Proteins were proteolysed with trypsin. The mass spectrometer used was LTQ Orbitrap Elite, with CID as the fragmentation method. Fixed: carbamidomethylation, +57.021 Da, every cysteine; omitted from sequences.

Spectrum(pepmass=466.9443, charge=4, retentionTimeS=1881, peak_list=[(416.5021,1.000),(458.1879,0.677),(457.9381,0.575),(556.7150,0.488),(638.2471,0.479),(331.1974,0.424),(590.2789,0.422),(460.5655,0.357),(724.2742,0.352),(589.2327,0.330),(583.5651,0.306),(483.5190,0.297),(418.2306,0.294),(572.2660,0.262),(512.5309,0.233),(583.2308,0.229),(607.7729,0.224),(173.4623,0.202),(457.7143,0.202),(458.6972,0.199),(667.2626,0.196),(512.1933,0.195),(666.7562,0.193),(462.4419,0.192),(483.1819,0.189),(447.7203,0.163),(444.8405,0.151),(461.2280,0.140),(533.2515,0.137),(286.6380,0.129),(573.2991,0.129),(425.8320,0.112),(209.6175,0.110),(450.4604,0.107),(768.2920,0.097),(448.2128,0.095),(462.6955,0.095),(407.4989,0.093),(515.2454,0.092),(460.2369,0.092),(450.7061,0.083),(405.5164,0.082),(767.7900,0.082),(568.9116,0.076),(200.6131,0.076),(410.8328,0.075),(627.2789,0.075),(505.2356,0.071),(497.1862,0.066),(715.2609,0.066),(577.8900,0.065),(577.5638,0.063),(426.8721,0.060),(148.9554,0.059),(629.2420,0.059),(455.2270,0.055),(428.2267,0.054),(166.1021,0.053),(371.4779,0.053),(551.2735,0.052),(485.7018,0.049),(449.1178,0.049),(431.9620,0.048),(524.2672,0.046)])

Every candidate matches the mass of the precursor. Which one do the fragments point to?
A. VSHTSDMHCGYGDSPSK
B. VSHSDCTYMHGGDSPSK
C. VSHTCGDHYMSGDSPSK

Answer: A (VSHTSDMHCGYGDSPSK). Matched b and y ion counts: 19 for A, 15 for B and 15 for C.

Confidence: 0.99
Fragment annotation: y3^2 166.1021, y4-H2O^2 200.6131, y4^2 209.6175, y6-H2O^2 286.6380, y3 331.1974, b10^3 371.4779, y4 418.2306, b11^3 425.8320, b12^3 444.8405, precursor-H2O^4 462.4419, precursor-NH3^4 462.6955, b13^3 483.1819, b13^3 M+1 483.5190, y9^2 485.7018, b14^3 512.1933, b14^3 M+1 512.5309, y5-H2O 515.2454, y5 533.2515, b10^2 556.7150, y6-H2O 572.2660, y16^3 589.2327, y6 590.2789, b6 627.2789, b11-H2O^2 629.2420, b11^2 638.2471, b12^2 666.7562, b12^2 M+1 667.2626, b13-H2O^2 715.2609, b13^2 724.2742, b14^2 767.7900, b14^2 M+1 768.2920